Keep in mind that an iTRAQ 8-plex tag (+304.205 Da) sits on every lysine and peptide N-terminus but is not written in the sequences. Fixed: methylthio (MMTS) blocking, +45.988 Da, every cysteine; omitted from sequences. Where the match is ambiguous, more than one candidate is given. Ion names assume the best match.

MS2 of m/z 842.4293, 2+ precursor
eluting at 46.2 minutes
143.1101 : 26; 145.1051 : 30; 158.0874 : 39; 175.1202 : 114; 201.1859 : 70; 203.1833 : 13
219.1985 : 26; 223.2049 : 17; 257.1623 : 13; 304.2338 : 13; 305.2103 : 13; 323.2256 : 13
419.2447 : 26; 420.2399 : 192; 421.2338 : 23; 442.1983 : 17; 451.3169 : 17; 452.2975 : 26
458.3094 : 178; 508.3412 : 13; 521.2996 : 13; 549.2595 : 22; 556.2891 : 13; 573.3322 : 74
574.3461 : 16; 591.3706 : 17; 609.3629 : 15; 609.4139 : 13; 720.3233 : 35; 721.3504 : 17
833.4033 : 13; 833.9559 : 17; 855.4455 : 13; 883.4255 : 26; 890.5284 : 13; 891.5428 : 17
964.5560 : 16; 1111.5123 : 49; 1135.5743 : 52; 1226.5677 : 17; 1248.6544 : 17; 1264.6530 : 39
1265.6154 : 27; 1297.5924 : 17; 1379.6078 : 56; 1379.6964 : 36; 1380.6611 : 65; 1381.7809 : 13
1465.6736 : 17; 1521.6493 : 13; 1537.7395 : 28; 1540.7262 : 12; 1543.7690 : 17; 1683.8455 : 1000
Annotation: 1683.85 is parent, 420.24 is b_1, 458.31 is y_4, 175.12 is y_1, 573.33 is y_5, 1135.57 is y_10, 1111.51 is b_7, 883.43 is b_5, 1226.57 is b_8, 1297.59 is b_9, 257.16 is y_2-NH3
Best hit: DEGNYLDDALVR [secure]
Mods: only the fixed ones
Observed mass: 1682.844 Da

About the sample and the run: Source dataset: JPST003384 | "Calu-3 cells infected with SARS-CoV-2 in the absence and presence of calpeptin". Derived from Homo sapiens. Recorded for this sample: strain: Calu-3; material: cells. The proteins underwent trypsin digestion. The instrument in this experiment was TripleTOF 5600.